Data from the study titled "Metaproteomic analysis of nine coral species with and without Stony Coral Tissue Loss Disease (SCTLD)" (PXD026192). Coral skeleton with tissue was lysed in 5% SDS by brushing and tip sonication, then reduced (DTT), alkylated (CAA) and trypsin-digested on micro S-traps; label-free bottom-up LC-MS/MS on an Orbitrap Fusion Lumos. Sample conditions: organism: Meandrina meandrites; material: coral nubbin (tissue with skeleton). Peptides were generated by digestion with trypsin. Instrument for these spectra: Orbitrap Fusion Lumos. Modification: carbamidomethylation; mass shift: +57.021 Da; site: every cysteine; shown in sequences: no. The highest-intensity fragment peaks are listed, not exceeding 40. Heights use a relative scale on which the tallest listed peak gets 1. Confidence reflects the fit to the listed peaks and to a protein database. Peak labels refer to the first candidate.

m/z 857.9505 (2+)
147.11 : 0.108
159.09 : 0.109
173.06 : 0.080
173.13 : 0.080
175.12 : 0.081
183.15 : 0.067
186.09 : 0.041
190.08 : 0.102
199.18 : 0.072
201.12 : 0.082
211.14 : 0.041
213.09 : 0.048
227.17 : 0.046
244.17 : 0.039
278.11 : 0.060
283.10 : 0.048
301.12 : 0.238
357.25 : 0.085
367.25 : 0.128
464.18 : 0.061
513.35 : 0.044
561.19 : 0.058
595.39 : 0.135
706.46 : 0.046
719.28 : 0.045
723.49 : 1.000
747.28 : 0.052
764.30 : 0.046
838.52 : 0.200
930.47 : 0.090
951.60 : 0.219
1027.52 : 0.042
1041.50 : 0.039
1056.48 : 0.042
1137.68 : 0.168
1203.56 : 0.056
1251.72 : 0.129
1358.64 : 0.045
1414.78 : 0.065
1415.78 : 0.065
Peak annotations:
  147.11 y1 +K
  357.25 y3 +PI
  513.35 y4 +R
  723.49 y6 +PL
  838.52 y7 +D
  951.60 y8 +L
  1137.68 y9 +W
  1251.72 y10 +N
  1414.78 y11 +Y
  173.06 b2 +DG
  301.12 b3 +Q
  764.30 b6 +YNW
  1358.64 b11
  706.46 y6-NH3
  283.10 b3-H2O
  561.19 b5-NH3
  183.15 internal PL-CO
  186.09 internal GQ
  211.14 internal PL
  213.09 internal DP
  278.11 internal YN
  367.25 internal PLR
  159.09 Imm-W
  1415.78 y11 13C
Candidates, best first:
1. DGQYNWLDPLRPIK - near certain
Molecular formula: C79H119N21O22 | Mass error: +1.5 ppm | Explained intensity: 75% | Cleavages seen: 10 of 13 | Neutral mass: 1713.886 Da